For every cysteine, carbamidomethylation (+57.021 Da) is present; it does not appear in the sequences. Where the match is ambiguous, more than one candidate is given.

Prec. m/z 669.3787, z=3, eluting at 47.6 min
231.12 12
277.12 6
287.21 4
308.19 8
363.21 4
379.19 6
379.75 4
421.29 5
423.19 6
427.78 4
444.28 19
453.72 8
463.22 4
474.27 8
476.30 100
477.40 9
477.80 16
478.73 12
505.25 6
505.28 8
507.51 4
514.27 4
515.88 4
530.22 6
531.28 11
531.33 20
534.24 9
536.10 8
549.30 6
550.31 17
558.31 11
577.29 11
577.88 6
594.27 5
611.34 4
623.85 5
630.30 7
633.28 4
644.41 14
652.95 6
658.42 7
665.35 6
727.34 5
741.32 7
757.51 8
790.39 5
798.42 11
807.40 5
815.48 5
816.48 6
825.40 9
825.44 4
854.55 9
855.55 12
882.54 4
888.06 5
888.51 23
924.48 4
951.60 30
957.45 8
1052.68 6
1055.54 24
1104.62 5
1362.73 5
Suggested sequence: MVFESFSKVPPLISGIVR
Conf.: high, 99%
Theoretical neutral mass: 2005.1071 Da
Intensity explained: 48%
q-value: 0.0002
Taxon: Ovis aries
Observed mass: 2005.114 Da
Order not shown by the fragments: M1-V2, F3-F6, S7-K8, G15-R18
Peaks accounted for: y4 444.28 | y5 531.33 | y6 644.41 | y7 757.51 | y8 854.55 | y8^2 427.78 | y9 951.60 | y9^2 476.30 | y16^2 888.51 | b2 231.12 | b6 741.32 | b8^2 478.73 | b9 1055.54 | b12 1362.73 | internal FE 277.12 | internal VFES 463.22

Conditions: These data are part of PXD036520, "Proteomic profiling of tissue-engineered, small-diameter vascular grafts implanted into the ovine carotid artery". The sample material stems from Ovis aries. Proteins were subjected to digestion with trypsin. The peptides were measured on timsTOF Pro.